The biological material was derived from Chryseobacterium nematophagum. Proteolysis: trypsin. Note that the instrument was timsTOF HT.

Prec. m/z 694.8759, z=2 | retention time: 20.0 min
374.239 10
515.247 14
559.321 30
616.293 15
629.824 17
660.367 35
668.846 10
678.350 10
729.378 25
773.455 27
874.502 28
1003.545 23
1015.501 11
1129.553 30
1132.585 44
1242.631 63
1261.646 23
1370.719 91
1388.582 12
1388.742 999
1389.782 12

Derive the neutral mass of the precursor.
1387.737 Da [(m/z − 1.00728) × 2].

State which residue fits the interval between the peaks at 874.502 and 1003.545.
The residue mass of glutamate (E) is 129.043, which matches the gap of 129.043.

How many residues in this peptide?
Its length is 12 residues.

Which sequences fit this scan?
KQEETITGQNIK
Confidence in the match: confident

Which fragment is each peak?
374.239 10 y3
515.247 14 b4
559.321 30 y5
616.293 15 b5
629.824 17 ?
660.367 35 y6
668.846 10 ?
678.350 10 ?
729.378 25 b6
773.455 27 y7
874.502 28 y8
1003.545 23 y9
1015.501 11 b9
1129.553 30 b10
1132.585 44 y10
1242.631 63 b11
1261.646 23 ?
1370.719 91 ?
1388.582 12 ?
1388.742 999 precursor
1389.782 12 ?